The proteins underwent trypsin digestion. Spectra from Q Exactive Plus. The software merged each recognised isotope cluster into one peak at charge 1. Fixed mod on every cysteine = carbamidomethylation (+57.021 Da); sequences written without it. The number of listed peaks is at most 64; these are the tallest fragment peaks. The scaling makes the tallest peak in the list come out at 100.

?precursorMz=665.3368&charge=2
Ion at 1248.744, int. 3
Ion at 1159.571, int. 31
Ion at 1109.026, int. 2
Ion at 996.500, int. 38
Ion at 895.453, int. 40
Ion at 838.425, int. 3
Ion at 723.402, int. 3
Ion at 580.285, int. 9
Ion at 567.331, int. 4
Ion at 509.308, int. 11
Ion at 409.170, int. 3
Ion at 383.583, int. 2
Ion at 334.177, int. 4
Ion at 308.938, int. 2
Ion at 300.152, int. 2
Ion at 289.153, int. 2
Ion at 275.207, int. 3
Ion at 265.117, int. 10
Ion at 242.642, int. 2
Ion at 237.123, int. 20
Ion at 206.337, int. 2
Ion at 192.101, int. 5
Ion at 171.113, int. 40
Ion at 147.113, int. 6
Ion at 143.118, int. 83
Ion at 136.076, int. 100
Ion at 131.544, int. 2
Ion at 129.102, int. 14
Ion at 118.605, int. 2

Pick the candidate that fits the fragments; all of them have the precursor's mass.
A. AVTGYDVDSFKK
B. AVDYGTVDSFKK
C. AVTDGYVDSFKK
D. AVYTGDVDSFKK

AVYTGDVDSFKK, option D.

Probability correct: 99%
Identified fragments:
136.076: imm Y
143.118: a2+
171.113: b2+
895.453: y8+
996.500: y9+
1159.571: y10+
237.123: internal-YT-CO
129.102: y1-H2O+
509.308: y4+
265.117: internal-YT
580.285: y10++
147.113: y1+
334.177: b3+
275.207: y2+
723.402: y6+
838.425: y7+